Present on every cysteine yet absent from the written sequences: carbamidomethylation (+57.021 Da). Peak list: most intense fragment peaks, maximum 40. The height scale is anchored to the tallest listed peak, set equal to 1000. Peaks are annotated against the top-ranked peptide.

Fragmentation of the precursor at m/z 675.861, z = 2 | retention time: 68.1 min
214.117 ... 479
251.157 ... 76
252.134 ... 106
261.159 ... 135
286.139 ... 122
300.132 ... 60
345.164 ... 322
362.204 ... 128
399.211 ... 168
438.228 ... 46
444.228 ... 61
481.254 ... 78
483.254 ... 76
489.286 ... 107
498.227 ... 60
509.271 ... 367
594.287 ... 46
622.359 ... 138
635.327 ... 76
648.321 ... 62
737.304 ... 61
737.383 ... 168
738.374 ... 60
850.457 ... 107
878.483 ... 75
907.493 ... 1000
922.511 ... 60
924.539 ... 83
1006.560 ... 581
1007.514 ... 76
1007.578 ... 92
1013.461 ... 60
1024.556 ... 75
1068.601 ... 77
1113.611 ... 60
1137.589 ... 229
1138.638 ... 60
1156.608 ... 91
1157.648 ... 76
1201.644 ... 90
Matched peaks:
m/z 214.117: b2
m/z 261.159: y2
m/z 286.139: int GID
m/z 345.164: b3
m/z 362.204: y3
m/z 444.228: b4
m/z 509.271: y4
m/z 622.359: y5
m/z 737.383: y6
m/z 850.457: y7
m/z 907.493: y8
m/z 1006.560: y9
m/z 1137.589: y10
Peptide: VNMVGIDIFTNK [0.99]
Backbone bonds with an ion: 9 of 11
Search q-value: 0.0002

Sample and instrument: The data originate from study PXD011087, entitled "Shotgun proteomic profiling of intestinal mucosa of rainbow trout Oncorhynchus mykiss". Sample organism: Oncorhynchus mykiss. Recorded for this sample: material: posterior intestinal mucosa; treatment: Yersinia ruckeri biotype 2 (A7959-11) bath exposure; time: 3 days post exposure; extract: FASP tryptic digest. The peptides result from digestion with trypsin. These spectra were measured on TripleTOF 5600.